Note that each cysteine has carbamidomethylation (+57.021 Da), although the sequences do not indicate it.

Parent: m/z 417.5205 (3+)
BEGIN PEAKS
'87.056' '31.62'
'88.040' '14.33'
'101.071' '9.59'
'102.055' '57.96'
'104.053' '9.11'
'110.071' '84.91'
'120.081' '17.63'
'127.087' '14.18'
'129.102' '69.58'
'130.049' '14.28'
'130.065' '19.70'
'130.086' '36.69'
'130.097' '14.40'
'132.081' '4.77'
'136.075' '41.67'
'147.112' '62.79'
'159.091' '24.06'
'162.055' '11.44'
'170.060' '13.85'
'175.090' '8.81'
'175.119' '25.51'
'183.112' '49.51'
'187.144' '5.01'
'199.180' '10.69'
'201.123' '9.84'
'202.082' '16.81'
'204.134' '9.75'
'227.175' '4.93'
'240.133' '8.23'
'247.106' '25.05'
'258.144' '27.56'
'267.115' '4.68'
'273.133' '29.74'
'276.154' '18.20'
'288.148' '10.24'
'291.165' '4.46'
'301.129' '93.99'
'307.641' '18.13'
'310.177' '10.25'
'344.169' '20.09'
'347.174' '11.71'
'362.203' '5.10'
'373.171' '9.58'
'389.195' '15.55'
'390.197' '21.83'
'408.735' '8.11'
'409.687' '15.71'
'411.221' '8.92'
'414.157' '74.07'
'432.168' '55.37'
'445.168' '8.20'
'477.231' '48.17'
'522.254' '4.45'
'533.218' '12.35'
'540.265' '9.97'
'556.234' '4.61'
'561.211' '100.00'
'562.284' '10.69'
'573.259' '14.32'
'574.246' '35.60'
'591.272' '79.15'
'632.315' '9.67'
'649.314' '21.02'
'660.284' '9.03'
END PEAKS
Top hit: HYMEVNSNEK, 99%
Mods: none; Theoretical neutral mass: 1249.5397 Da; Organism: Homo sapiens; Stretches of unproven order: H1-Y2
Assignments: 87.06 N immonium | 102.06 E immonium | 104.05 M immonium | 110.07 H immonium | 129.10 y1-H2O | 130.09 y1-NH3 | 136.08 Y immonium | 147.11 y1 | 202.08 internal NS | 258.14 y2-H2O | 273.13 a2 | 276.15 y2 | 301.13 b2 | 373.17 y3-NH3 | 390.20 y3 | 414.16 b3-H2O | 432.17 b3 | 445.17 internal NSNE | 477.23 y4 | 533.22 a4 | 561.21 b4 | 573.26 y5-H2O | 574.25 y5-NH3 | 591.27 y5 | 660.28 b5

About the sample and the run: The sample was taken from Homo sapiens. Experimental condition: strain: K562; treatment: none (nuclear proteome); extract: nuclear extract, FASP digest; method: label-free, SAX fractionation; fraction: SAX pH 8. Enzyme used for proteolysis: trypsin. Peptides were fragmented with HCD.